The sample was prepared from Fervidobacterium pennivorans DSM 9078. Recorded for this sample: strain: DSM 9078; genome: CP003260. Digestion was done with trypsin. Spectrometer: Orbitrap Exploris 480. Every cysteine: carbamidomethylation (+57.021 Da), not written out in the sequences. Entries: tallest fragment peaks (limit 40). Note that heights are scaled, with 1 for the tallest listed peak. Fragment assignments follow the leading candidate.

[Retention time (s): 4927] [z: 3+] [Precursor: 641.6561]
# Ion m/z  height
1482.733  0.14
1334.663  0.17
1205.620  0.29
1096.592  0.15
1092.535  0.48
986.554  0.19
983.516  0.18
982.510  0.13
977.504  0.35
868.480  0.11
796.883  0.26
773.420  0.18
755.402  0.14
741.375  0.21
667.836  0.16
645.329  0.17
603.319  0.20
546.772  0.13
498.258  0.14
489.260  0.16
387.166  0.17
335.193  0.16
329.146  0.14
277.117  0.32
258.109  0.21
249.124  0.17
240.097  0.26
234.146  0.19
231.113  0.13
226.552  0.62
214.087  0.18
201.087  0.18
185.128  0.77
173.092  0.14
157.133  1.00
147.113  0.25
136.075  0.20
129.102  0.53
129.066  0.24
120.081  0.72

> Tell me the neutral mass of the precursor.
1921.946 Da = 3 × (m/z − 1.00728).

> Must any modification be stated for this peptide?
No, nothing to report.

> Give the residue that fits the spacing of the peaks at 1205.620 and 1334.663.
With a residue mass of 129.043, glutamate (E) matches the gap of 129.043.

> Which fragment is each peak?
120.081 (imm(F)); 129.102 (y(1)-H2O); 136.075 (imm(Y)); 147.113 (y(1)); 157.133 (a(2)); 173.092 (internal AE-CO); 185.128 (b(2)); 201.087 (internal AE); 234.146 (y(2)); 240.097 (internal EQ-H2O); 249.124 (internal FE-CO); 258.109 (internal EQ); 277.117 (internal FE); 329.146 (internal AEQ); 335.193 (y(3)); 489.260 (y(8) 2+); 498.258 (y(4)); 546.772 (y(9) 2+); 603.319 (y(10) 2+); 645.329 (y(5)); 667.836 (y(11) 2+); 741.375 (y(12) 2+); 755.402 (y(6)-H2O); 773.420 (y(6)); 796.883 (y(13)-NH3 2+); 977.504 (y(8)); 1092.535 (y(9)); 1205.620 (y(10)); 1334.663 (y(11))

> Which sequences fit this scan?
LAEQFEIDGFKFYTSK (0.99)